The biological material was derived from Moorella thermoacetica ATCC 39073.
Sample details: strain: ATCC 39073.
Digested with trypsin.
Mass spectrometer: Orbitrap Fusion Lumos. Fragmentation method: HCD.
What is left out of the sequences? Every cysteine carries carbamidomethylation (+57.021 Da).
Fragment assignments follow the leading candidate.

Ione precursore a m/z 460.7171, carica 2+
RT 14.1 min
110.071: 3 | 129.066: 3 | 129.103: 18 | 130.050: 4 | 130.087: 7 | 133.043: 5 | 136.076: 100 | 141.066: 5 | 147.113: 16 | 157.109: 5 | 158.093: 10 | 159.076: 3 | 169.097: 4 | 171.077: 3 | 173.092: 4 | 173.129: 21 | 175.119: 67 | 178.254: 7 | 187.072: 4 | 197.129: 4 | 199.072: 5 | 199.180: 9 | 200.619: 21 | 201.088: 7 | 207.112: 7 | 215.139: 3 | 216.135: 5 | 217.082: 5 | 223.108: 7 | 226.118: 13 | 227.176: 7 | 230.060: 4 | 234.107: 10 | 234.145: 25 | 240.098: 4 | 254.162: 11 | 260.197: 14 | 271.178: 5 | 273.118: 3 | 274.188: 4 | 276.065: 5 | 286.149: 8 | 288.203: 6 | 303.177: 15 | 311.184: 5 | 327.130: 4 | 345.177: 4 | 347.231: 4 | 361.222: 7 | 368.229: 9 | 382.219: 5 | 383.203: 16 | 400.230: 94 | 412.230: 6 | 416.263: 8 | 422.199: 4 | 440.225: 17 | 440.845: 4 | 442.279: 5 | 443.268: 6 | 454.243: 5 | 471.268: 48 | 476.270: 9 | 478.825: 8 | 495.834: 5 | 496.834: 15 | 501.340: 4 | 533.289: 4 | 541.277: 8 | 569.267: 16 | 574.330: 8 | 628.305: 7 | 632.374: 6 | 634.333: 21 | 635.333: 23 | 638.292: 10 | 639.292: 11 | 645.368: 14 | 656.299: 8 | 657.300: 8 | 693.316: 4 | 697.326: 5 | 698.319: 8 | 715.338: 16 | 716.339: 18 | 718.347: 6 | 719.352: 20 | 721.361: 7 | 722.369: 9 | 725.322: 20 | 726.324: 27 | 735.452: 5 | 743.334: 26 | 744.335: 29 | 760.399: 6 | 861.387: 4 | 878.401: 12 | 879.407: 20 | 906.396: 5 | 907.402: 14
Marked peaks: 175.12 y(1) +R | 274.19 y(2) +V | 361.22 y(3) +S | 574.33 y(5) +NV | 645.37 y(6) +A | 760.40 y(7) +D | 276.07 b(2) +CD | 157.11 y(1)-H2O | 158.09 y(1)-NH3 | 442.28 y(4)-H2O | 133.04 a(1)
Ranking: {"CDANVSVR": "85%"}
PTMs: only the fixed ones | Chemical formula: C35H61N13O14S | Mass error: +1.6 ppm | Matched intensity: 11% | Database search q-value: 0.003